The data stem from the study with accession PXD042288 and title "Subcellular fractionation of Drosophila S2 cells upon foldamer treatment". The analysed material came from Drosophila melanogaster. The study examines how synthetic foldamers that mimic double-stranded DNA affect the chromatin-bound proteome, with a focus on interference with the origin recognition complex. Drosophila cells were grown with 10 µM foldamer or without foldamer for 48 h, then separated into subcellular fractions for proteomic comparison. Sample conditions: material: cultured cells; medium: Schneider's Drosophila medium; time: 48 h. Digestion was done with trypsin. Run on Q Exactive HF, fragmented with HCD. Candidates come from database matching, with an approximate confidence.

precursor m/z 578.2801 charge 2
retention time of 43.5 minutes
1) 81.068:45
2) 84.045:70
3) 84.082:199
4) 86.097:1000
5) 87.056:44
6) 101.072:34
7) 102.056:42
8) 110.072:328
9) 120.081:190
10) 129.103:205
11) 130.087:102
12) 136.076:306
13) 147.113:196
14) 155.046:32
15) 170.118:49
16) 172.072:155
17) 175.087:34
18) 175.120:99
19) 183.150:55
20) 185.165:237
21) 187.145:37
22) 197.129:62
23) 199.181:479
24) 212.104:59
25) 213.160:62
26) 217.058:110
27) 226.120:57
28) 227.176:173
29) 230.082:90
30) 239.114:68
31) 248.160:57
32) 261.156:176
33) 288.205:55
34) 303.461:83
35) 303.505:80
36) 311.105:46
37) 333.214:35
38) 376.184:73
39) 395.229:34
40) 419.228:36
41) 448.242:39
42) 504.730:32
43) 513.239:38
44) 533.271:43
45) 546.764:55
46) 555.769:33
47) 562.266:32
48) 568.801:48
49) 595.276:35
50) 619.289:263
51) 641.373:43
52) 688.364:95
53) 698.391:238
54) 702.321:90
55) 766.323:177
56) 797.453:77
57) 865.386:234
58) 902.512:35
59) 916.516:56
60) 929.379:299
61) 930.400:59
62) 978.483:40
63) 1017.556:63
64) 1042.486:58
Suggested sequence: LLYM[+15.9949]GWDNK
Match confidence: almost certain
Runners-up: none found
Modified residues: oxidation on M4
Molecular formula: C53H78N12O15S
Monoisotopic mass: 1154.5430 Da
Precursor error: +2.3 ppm
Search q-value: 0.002
Taxon: Drosophila melanogaster
Annotated peaks:
147.113	y1
261.156	y2
376.184	y3
562.266	y4
619.289	y5
766.323	y6
929.379	y7
1042.486	y8
227.176	b2
129.103	y1-H2O
130.087	y1-NH3
702.321	y6-CH4SO
865.386	y7-CH4SO
199.181	a2
311.105	int. YM[+15.9949]
84.082	imm K-NH3
86.097	imm L/I
87.056	imm N
136.076	imm Y